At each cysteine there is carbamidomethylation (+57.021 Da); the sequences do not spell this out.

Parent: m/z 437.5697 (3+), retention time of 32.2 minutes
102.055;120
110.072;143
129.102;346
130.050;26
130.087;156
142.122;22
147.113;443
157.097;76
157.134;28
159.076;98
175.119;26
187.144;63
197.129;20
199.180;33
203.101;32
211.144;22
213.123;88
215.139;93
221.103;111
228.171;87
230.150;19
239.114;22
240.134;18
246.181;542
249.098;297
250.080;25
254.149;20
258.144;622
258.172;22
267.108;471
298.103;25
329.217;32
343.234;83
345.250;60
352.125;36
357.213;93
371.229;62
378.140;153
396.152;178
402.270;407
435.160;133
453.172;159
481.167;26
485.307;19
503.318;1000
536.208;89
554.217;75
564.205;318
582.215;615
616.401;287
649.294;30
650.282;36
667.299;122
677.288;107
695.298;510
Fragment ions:
- 147.11: y1 +K
- 246.18: y2 +V
- 345.25: y3 +V
- 402.27: y4 +G
- 503.32: y5 +T
- 616.40: y6 +I
- 267.11: b2 +EH
- 396.15: b3 +E
- 453.17: b4 +G
- 582.22: b5 +E
- 695.30: b6 +I
- 129.10: y1-H2O
- 130.09: y1-NH3
- 228.17: y2-H2O
- 485.31: y5-H2O
- 249.10: b2-H2O
- 378.14: b3-H2O
- 435.16: b4-H2O
- 564.21: b5-H2O
- 677.29: b6-H2O
- 102.06: a1
- 239.11: a2
- 554.22: a5
- 667.30: a6
- 157.10: int. GV
- 159.08: int. TG
- 187.14: int. IT-CO
- 197.13: int. IT-H2O
- 215.14: int. IT
- 240.13: int. TGV-H2O
- 258.14: int. TGV
- 357.21: int. TGVV
- 371.23: int. ITGV
- 110.07: H immonium
Top candidate: EHEGEIITGVVK
Match probability: 99%
Theoretical neutral mass: 1309.6878 Da | Error: -0.4 ppm | Intensity explained: 91% | Backbone bonds with an ion: 10 of 11 | Source protein: Transcription termination/antitermination protein NusA (nusA, P0AFF8) | Species: Escherichia coli | Observed mass: 1309.687 Da | Order not fixed by the main ion series: E1-H2

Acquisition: Sample origin: Escherichia coli. Conditions of this sample: run type: fraction series; material: cells; pool: peptides of all growth temperatures (37°C and 42°C); extract: high pH reversed-phase peptide fraction. The digesting enzyme was trypsin. Spectra from Q Exactive.